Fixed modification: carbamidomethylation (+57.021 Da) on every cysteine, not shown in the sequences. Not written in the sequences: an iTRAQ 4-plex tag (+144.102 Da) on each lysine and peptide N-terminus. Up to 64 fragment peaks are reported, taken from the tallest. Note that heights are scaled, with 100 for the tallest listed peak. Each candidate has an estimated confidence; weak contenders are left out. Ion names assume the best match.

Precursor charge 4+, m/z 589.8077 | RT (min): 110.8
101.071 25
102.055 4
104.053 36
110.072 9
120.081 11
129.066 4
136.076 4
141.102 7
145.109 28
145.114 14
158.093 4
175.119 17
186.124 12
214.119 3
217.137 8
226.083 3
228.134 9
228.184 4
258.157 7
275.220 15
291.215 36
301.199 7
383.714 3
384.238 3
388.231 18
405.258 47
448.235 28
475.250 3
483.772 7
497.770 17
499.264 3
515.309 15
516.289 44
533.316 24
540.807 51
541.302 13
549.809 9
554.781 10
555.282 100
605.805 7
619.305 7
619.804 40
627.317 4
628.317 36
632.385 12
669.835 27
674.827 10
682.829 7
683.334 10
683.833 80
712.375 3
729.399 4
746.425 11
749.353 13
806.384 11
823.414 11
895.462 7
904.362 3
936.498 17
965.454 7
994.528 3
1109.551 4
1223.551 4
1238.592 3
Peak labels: y1 291.215, y2 405.258, y3 533.316, y4 632.385, y5 746.425, y14^4 499.264, b4^2 383.714, b5 895.462, b5^2 448.235, b6 994.528, b6^2 497.770, b7 1109.551, b7^2 555.282, b8 1238.592, b8^2 619.804, b9^2 683.833, b10^2 749.353, y2-17 388.231, y3-18 515.309, y3-17 516.289, y5-17 729.399, b9-18^2 674.827, internal NV-28 186.124, internal NV 214.119, internal LN 228.134, Imm-Q 101.071, Imm-E 102.055, Imm-M 104.053, whole tag 145.109
Sequences that fit: {"MSMKEVDEQMLNVQNK": "99%"}
PTMs: only the fixed ones
Monoisotopic mass: 2355.1962 Da
Mass error: +2.3 ppm
Explained intensity: 64%
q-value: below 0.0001
Precursor neutral mass: 2355.202 Da
Order not shown by the fragments: M1-S2, M3-K4

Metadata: Sample: Mus musculus. Sample details: material: primary astrocytes; extract: singly phosphorylated peptides; fraction: 2. The peptides result from digestion with trypsin. Spectra were acquired on Q Exactive.